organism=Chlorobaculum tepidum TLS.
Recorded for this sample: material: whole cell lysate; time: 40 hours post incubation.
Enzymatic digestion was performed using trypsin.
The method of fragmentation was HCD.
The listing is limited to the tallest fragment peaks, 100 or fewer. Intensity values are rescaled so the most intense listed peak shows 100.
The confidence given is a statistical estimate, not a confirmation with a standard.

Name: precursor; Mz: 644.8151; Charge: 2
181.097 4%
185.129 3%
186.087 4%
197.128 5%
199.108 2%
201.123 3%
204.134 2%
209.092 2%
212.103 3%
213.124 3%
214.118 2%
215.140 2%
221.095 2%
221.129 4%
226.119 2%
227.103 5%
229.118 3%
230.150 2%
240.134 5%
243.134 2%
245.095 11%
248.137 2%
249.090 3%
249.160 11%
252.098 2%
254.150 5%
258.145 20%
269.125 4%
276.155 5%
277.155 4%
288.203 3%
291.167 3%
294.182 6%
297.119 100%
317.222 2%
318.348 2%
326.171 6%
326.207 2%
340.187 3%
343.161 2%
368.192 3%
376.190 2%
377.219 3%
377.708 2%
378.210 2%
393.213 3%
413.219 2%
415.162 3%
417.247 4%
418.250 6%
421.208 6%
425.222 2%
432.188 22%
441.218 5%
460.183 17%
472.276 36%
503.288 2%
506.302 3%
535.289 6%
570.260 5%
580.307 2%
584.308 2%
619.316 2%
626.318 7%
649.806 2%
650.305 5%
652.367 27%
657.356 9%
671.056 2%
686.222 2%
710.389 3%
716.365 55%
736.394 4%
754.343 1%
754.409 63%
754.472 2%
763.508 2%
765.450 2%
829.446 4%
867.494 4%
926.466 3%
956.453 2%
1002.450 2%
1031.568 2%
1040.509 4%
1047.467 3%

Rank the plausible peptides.
#1 (-17.03)-QGQYIPM(+15.99)PVEK, probability 0.99

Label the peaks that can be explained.
y2 +EK at 276.16, y4 +PV at 472.28, y5 +M(+15.99) at 619.32, y6 +P at 716.37, y7 +I at 829.45, b3 +(-17.03)-QGQ at 297.12, b4 +Y at 460.18, y2-H2O at 258.15, y6-CH4SO at 652.37, y7-CH4SO at 765.45, a3 at 269.13, a4 at 432.19, internal GQ at 186.09, internal PV at 197.13, internal VE-CO at 201.12, internal VE at 229.12, internal PM(+15.99) at 245.10, internal YI-CO at 249.16, internal YI at 277.16, internal PVE at 326.17, internal PM(+15.99)PV at 441.22, internal PM(+15.99)PVE at 570.26
Probable co-eluting peptide: SGIYLPPGVQEK (2+), giving b4 at 421.21, y6 at 657.36, y7 at 754.41, y8 at 867.49